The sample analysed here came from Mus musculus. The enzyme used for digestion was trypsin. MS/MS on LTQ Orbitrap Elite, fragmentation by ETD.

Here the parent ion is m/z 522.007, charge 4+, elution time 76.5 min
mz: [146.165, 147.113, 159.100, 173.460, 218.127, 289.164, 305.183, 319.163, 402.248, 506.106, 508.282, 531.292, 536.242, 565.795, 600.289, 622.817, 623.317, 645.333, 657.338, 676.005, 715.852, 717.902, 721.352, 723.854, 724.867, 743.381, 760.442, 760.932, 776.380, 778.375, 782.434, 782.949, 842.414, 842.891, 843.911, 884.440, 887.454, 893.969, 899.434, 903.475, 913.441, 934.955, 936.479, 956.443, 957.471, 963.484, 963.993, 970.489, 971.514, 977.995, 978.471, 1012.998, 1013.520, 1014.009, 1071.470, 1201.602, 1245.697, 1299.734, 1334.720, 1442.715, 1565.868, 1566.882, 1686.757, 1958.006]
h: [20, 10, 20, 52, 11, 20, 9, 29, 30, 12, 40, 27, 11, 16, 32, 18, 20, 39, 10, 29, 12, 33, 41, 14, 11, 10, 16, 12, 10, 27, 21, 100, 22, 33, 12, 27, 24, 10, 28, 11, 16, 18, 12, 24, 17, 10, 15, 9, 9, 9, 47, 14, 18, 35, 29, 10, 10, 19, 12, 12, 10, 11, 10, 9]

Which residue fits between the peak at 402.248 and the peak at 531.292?
Measured gap 129.044 versus residue mass 129.043: a match to glutamate (E).

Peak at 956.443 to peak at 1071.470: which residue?
The gap comes to 115.027. The residue that fits is aspartate (D), residue mass 115.027.

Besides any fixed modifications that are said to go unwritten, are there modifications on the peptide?
No reportable modification.

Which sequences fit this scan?
#1 EATSLHDANDKLENELASK (firm)

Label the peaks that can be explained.
| m/z | ion |
|---|---|
| 147.11 | y1 |
| 218.13 | z2 |
| 289.16 | z3 |
| 305.18 | y3 |
| 319.16 | c3 |
| 402.25 | z4 |
| 508.28 | z9²⁺ |
| 531.29 | z5 |
| 536.24 | c10²⁺ |
| 565.80 | z10²⁺ |
| 600.29 | c11²⁺ |
| 622.82 | z11²⁺ |
| 623.32 | z11²⁺ iso1 |
| 645.33 | z6 |
| 715.85 | z13²⁺ |
| 721.35 | c13²⁺ |
| 778.38 | c14²⁺ |
| 842.41 | c8 |
| 842.89 | c15²⁺ |
| 884.44 | z16²⁺ |
| 887.45 | z8 |
| 899.43 | c16²⁺ |
| 903.48 | y8 |
| 934.96 | c17²⁺ |
| 956.44 | c9 |
| 970.49 | z18²⁺ |
| 978.47 | c18²⁺ |
| 1071.47 | c10 |